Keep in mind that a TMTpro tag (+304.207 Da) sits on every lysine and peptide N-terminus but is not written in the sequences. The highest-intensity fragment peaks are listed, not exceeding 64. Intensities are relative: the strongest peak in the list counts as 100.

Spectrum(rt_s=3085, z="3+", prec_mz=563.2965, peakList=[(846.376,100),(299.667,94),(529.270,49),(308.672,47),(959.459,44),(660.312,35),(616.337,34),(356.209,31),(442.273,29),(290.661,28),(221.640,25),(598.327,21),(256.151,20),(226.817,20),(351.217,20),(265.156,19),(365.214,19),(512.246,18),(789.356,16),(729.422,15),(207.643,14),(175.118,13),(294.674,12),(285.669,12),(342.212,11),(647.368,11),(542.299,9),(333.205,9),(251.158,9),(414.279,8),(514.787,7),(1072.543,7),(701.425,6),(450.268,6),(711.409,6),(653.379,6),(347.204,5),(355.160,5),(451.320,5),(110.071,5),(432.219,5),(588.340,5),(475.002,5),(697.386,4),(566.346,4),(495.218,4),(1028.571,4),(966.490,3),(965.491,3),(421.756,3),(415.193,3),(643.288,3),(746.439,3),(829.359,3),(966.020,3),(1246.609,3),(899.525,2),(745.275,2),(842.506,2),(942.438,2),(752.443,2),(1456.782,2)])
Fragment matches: immonium H (110.071), y1 (175.118), b1^2+ (221.640), b2-H2O^2+ (256.151), b2^2+ (265.156), b3-H2O^2+ (299.667), b3^2+ (308.672), int. PQE (355.160), b4-H2O^2+ (356.209), b4^2+ (365.214), a1 (414.279), y3-NH3 (415.193), b5^2+ (421.756), y3 (432.219), b1 (442.273), b6^2+ (450.268), y4-NH3 (512.246), b7^2+ (514.787), y4 (529.270), a3 (588.340), b3-H2O (598.327), b3 (616.337), y5-NH3 (643.288), y5 (660.312), a4 (701.425), b4-H2O (711.409), b4 (729.422), y6 (789.356), b5 (842.506), y7 (846.376), b6 (899.525), y8-NH3 (942.438), y8 (959.459), b7 (1028.571), y9 (1072.543), y11 (1246.609)
Proposed peptide: HSSLLGEMPQER, probability 99%
PTMs: only the fixed ones
Molecular formula: C65[13C]7H119N19[15N]2O23S
Monoisotopic mass: 1686.8684 Da
Precursor mass error: -0.4 ppm
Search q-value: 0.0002
Residues whose order the peaks leave open: Q10-E11
Further peaks fit a co-eluting peptide: GVEGVTSVSDK, 3+, precursor 562.66. Ions: y1 (451.320), y2 (566.346), b4 (647.368), y3 (653.379), b5 (746.439), y4 (752.443)

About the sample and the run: The peptides come from proteins digested with trypsin. Analysis was carried out on Orbitrap Fusion Lumos.